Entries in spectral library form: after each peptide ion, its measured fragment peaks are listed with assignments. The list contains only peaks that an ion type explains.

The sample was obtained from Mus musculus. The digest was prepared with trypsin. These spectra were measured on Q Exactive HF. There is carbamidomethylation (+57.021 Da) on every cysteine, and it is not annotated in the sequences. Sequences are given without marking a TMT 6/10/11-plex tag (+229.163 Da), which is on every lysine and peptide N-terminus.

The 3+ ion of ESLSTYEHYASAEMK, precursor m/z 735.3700
(102.056,5) "immonium E"
(110.072,100) "immonium H"
(136.076,30) "immonium Y"
(230.170,44) "whole tag"
(239.115,2) "int(EH-CO)"
(249.099,4) "int(EH-H2O)"
(267.109,5) "int(EH)"
(273.135,5) "int(HY-CO)"
(293.113,2) "int(YE)"
(301.130,4) "int(HY)"
(331.218,3) "a_1"
(345.198,3) "y_4-H2O++"
(359.213,6) "b_1"
(376.276,23) "y_1"
(430.172,3) "int(YEH)"
(446.245,8) "b_2"
(507.317,15) "y_2"
(531.335,4) "a_3"
(559.330,9) "b_3"
(588.791,11) "b_8++"
(628.350,6) "b_4-H2O"
(636.359,8) "y_3"
(646.362,14) "b_4"
(707.397,8) "y_4"
(719.415,5) "a_5"
(729.400,15) "b_5-H2O"
(747.410,24) "b_5"
(794.430,15) "y_5"
(847.456,2) "y_6-H2O"
(865.467,19) "y_6"
(882.478,7) "a_6"
(892.464,7) "b_6-H2O"
(910.473,16) "b_6"
(1011.521,9) "a_7"
(1028.530,7) "y_7"
(1039.517,40) "b_7"
Confidence: 99%